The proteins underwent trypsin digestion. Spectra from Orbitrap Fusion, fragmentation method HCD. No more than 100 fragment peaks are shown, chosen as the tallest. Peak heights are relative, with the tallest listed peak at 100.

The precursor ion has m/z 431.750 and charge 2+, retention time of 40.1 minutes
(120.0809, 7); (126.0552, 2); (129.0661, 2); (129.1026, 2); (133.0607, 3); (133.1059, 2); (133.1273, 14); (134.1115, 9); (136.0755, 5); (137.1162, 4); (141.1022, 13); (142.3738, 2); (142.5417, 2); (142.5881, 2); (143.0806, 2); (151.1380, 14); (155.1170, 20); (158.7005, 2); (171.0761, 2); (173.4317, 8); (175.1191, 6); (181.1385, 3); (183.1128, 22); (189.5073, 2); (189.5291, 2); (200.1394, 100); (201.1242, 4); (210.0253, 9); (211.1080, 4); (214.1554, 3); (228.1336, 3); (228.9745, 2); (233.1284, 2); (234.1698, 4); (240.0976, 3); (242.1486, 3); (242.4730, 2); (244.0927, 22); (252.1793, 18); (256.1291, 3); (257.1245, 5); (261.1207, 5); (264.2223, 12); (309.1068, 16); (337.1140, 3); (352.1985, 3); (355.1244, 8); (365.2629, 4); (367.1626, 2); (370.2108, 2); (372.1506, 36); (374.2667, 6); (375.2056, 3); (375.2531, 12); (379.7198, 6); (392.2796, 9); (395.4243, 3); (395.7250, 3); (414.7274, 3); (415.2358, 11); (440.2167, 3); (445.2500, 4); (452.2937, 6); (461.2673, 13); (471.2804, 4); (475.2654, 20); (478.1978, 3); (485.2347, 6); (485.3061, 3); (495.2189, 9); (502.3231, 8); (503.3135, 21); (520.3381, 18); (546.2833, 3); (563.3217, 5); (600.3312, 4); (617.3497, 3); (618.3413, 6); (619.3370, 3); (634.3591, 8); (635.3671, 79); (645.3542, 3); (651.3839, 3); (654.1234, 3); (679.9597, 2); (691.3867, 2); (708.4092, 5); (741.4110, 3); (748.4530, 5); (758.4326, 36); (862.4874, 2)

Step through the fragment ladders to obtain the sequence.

The precursor ion (m/z 431.750, charge 2+) has a neutral mass of 861.485 Da.

y series (read from the C-terminus; start 19.018, water plus a proton):
y1 151.1380: +132.1202 = K(+4.03)
y2 264.2223: +113.0843 = L/I
y3 392.2796: +128.0573 = Q
y4 520.3381: +128.0585 = Q
y5 635.3671: +115.0290 = D
y6 748.4530: +113.0859 = L/I
From the end of the y ladder to the whole peptide (MH+): 114.04 = N

matched_peptide = NIDQQIK[Label:2H(4)]; calculated_mass = 861.486 Da. Telling L from I takes more than these masses.

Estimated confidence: 0.99
Interpreted peaks: y1-H2O = 133.1273 | y1-NH3 = 134.1115 | y1 = 151.1380 | a2 = 200.1394 | b2-NH3 = 211.1080 | b2 = 228.1336 | y2 = 264.2223 | int(QQI) = 370.2108 | int(DQQ) = 372.1506 | y3-NH3 = 375.2531 | y3 = 392.2796 | int(IDQQ) = 485.2347 | y4-NH3 = 503.3135 | y4 = 520.3381 | y5-H2O = 617.3497 | y5-NH3 = 618.3413 | y5 = 635.3671 | y6 = 748.4530 | parent = 862.4874